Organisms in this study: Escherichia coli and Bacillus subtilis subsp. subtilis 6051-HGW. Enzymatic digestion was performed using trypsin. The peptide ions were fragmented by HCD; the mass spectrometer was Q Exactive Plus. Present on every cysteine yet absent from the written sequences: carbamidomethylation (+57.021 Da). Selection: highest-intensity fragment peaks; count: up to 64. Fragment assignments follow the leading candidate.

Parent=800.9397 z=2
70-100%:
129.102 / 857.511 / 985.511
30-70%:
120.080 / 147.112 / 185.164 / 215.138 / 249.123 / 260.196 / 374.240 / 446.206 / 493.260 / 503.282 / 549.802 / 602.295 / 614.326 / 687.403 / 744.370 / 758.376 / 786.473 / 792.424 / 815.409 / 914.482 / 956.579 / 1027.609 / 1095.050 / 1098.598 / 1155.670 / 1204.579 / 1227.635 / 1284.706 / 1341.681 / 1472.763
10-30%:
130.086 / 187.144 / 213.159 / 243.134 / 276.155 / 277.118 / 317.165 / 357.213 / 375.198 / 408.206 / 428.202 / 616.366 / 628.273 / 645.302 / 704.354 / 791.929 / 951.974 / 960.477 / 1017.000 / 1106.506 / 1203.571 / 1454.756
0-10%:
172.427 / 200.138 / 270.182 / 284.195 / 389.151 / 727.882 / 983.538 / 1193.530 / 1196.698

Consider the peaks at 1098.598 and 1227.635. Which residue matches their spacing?
Difference 129.037, in line with glutamate (E) (residue mass 129.043).

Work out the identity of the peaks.
y8 (857.51), y1-18 (129.10), b10 (985.51), y3 (374.24), b9 (914.48), y6 (687.40), y1 (147.11), b7 (744.37), y4 (503.28), y11 (1155.67), y14 (1472.76), parent-17(2+) (792.42), y9 (956.58), b11 (1098.60), b10(2+) (493.26), b8 (815.41), b11(2+) (549.80), y10 (1027.61), y2 (260.20), b4 (446.21), b13 (1341.68), b12(2+) (614.33), b12 (1227.64), int IE-28 (215.14), y7 (786.47), y12 (1284.71), y3-17 (357.21), b6 (645.30), y1-17 (130.09), parent-18(2+) (791.93), b14 (1454.76), y5 (616.37), b8(2+) (408.21), b4-18 (428.20), b3 (317.17), int IE (243.13), b6-17 (628.27), int VAV (270.18), b14(2+) (727.88), int VAI (284.20), int MEQ (389.15)

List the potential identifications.
1. KGMEQAVAVAIENLK [99%]

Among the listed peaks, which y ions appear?
y1, y2, y3, y4, y5, y6, y7, y8, y9, y10, y11, y12 and y14.

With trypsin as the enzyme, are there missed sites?
1 left uncut: after K1.